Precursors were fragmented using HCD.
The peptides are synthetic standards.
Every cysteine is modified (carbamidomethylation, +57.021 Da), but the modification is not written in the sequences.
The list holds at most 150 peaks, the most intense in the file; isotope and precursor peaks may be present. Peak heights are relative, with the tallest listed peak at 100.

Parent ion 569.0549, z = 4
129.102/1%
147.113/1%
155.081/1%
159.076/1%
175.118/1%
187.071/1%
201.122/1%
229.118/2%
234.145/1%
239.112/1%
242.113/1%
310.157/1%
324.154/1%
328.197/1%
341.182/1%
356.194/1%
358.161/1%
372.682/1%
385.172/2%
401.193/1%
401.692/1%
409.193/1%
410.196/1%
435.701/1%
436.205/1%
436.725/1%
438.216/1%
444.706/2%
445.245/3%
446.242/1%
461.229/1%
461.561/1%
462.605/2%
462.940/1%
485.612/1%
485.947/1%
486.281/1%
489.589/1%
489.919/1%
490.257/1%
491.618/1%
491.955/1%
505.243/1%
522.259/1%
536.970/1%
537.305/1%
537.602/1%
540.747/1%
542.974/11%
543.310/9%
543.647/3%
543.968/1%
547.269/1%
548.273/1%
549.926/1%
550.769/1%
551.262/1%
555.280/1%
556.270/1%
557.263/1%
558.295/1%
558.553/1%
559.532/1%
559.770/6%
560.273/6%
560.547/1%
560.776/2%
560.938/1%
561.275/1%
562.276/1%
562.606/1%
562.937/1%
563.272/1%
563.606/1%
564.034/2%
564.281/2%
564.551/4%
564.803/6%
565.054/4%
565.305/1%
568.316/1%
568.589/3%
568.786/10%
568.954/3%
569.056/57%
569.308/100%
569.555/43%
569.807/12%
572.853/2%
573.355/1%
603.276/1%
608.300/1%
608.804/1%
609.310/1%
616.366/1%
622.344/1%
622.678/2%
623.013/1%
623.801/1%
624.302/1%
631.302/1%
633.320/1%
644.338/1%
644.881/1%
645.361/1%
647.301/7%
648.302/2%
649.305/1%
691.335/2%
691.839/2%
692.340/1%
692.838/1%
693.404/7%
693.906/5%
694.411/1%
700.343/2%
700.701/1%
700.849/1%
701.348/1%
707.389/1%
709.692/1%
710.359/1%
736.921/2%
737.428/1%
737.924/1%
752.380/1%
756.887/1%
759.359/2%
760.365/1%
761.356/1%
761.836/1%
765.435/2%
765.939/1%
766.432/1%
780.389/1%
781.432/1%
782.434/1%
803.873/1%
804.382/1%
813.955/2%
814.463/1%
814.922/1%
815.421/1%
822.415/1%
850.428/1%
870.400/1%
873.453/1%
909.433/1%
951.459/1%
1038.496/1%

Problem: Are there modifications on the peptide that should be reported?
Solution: None to report.

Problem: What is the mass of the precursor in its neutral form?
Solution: A neutral mass of 2272.190 Da follows from (m/z − 1.00728) × 4.

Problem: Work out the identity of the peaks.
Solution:
ion	m/z
y1	175.12
y11++	572.85
y12++	616.37
y13++	644.88
y14++	693.40
y14+++	462.61
y15++	736.92
y15+++	491.62
y16++	765.44
y17++	813.96
y17+++	542.97
y19+++	622.34
b3	409.19
b5	647.30
b5++	324.15
b6++	372.68
b7++	401.19
b8++	444.71
b16+++	522.26
b19+++	644.34
b8-H2O	870.40
b8-H2O++	435.70
parent-H2O++++	564.55
parent-NH3++++	564.80
parent++++	569.06
internal-PG	155.08
internal-TH	239.11
internal-PGS	242.11
b7++ 13C	401.69
b3 13C	410.20
b8-H2O++ 13C	436.21
y14+++ 13C	462.94
y15+++ 13C	491.96
y17+++ 13C	543.31
y17+++ 13C2	543.65
parent-NH3++++ 13C	565.05
parent-NH3++++ 13C2	565.31
parent++++ 13C	569.31
parent++++ 13C2	569.56
parent++++ 13C3	569.81
y11++ 13C	573.36
y19+++ 13C	622.68
y19+++ 13C2	623.01
b5 13C	648.30
b5 13C2	649.31
y14++ 13C	693.91
y14++ 13C2	694.41
y15++ 13C	737.43
y15++ 13C2	737.92
y16++ 13C	765.94
y17++ 13C	814.46

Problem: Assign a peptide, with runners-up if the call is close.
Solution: HRDTHPGSPGSPGPALRPLPAR
Confidence in the match: 99%
Runners-up: none close

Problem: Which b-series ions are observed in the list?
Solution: b3, b5, b6, b7, b8, b16 and b19.

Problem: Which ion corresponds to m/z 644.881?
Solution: Peak m/z 644.881 -> y13++: the last 13 residues (GSPGPALRPLPAR), charge 2+.